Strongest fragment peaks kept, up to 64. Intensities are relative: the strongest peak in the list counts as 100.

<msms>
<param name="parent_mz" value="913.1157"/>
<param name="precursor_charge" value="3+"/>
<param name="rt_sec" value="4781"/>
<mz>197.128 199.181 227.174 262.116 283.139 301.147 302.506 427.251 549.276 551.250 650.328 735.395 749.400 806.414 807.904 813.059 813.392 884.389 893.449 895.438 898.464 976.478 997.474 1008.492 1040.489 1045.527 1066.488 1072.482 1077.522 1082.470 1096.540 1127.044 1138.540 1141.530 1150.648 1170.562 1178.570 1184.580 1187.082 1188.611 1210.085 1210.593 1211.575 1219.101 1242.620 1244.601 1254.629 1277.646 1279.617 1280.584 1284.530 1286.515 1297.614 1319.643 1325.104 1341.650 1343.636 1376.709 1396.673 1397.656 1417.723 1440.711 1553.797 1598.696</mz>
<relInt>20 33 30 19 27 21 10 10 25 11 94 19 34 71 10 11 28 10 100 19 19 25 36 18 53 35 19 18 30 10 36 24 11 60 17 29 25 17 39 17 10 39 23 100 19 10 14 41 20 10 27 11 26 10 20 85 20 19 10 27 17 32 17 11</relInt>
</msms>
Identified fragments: 549.276 (y4), 650.328 (y5 +T), 749.400 (y6 +V), 806.414 (y7 +G), 893.449 (y8 +S), 1040.489 (y9 +M(ox)), 1141.530 (y10 +T), 1254.629 (y11 +L), 1341.650 (y12 +S), 1440.711 (y13 +V), 1553.797 (y14 +L), 1045.527 (y19 2+), 1127.044 (y20 2+ +Y), 1170.562 (y21 2+ +S), 1219.101 (y22 2+ +P), 813.059 (y22 3+), 1319.643 (y24 2+ +SN), 301.147 (b3 +VSN), 1297.614 (b12), 1396.673 (b13 +V), 1277.646 (y12-CH4SO), 1376.709 (y13-CH4SO), 1008.492 (y18-NH3 2+), 1210.085 (y22-H2O 2+), 1210.593 (y22-NH3 2+), 283.139 (b3-H2O), 1279.617 (b12-H2O), 1280.584 (b12-NH3), 813.392 (y22 3+ 13C)
Putative peptide: VSNPSYGDLNHLVSLTM(ox)SGVTTC(cam)LR (0.99)
Modifications: oxidation on M17 and carbamidomethylation on C23 | Theoretical neutral mass: 2736.3211 Da | Precursor error: +1.5 ppm | Intensity explained: 60% | Bonds covered: 16 of 24 | Source protein: Tubulin beta chain (100119733, A0A7M7GDN9) | Measured neutral mass: 2736.325 Da | Order not fixed by the main ion series: S2-N3, G7-H11, T22-R25

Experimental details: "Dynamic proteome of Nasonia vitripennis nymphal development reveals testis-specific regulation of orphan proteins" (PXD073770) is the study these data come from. Organism(s): Nasonia vitripennis. Enzyme used for proteolysis: trypsin. Which instrument? Q Exactive HF.